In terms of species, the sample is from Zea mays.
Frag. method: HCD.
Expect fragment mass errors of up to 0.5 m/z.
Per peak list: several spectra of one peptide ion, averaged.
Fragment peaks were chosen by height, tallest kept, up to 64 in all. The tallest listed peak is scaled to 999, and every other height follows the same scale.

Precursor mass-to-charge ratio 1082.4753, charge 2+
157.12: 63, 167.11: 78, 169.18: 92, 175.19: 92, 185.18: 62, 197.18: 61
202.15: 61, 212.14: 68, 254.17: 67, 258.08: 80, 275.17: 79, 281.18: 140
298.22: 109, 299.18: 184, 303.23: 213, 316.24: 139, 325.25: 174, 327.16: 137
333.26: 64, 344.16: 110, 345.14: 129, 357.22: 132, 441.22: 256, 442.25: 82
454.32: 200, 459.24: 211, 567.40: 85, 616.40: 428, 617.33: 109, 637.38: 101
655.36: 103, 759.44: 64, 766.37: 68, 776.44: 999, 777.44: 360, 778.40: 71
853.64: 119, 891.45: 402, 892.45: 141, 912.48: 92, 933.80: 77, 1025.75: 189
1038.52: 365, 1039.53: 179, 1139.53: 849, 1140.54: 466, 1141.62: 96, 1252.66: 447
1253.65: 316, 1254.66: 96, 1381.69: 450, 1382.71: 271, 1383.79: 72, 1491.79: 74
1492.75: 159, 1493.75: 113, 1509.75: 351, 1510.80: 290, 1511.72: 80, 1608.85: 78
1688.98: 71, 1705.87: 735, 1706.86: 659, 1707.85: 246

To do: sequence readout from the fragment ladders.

Precursor record: m/z 1082.4753 | charge 2+ | neutral mass 2162.936 Da.

y ladder (C-terminus first), start = water + proton (19.018):
y1 175.19: +156.17 = R
y2 303.23: +128.04 = K/Q
y ion 616.40: +313.17 = a gap, not read here
y ion 776.44: +160.04 = tentatively C + G, order unknown
y ion 891.45: +115.01 = D
y ion 1038.52: +147.07 = F
y ion 1139.53: +101.01 = T
y ion 1252.66: +113.13 = L/I
y ion 1381.69: +129.03 = E
y ion 1509.75: +128.06 = K/Q
y ion 1608.85: +99.10 = V
y ion 1705.87: +97.02 = P
Beyond the last y ion, up to the whole peptide (MH+): 458.07 = a gap, not read here

b series (read from the N-terminus; start 1.007, a proton):
b ion 212.14: +211.13 = tentatively N + P, order unknown
b ion 299.18: +87.04 = S
b ion 459.24: +160.06 = tentatively C + G, order unknown
b ion 655.36: +196.12 = tentatively P + V, order unknown
b ion 912.48: +257.12 = tentatively A + W, or E + K/Q, or R + T, order unknown

So far the sequence reads (211.13 Da)S(160.06 Da)PV(K/Q)ELTFD(160.04 Da)(313.17 Da)(K/Q)R, with masses in place of the unread parts. Leu and Ile weigh the same, so both are written L.

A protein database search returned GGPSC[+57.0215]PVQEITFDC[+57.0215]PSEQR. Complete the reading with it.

Gap 211.13 -> GGP (211.096)
Gap 160.06 -> C[+57.0215] (160.031)
Gap 160.04 -> C[+57.0215] (160.031)
Gap 313.17 -> PSE (313.127)
Total: 2162.936 Da calculated, 2162.936 Da from the precursor.

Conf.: near certain, 99%
Peak identities:
y(1)-H2O: 157.12
y(1): 175.19
b(3): 212.14
b(4)-H2O: 281.18
b(4): 299.18
y(2): 303.23
b(5)-H2O: 441.22
b(5)-H2O+i: 442.25
b(5): 459.24
y(5): 616.40
y(5)+i: 617.33
b(7)-H2O: 637.38
b(7): 655.36
y(6)-NH3: 759.44
b(8)-NH3: 766.37
y(6): 776.44
y(6)+i: 777.44
y(14)²⁺: 853.64
y(7): 891.45
y(7)+i: 892.45
b(9): 912.48
y(15)²⁺: 933.80
y(17)²⁺ or b(10): 1025.75
y(8): 1038.52
y(8)+i: 1039.53
y(9): 1139.53
y(9)+i: 1140.54
y(10): 1252.66
y(10)+i: 1253.65
y(11): 1381.69
y(11)+i: 1382.71
y(12)-H2O: 1491.79
y(12)-NH3: 1492.75
y(12)-NH3+i: 1493.75
y(12): 1509.75
y(12)+i: 1510.80
y(13): 1608.85
y(14)-NH3: 1688.98
y(14): 1705.87
y(14)+i: 1706.86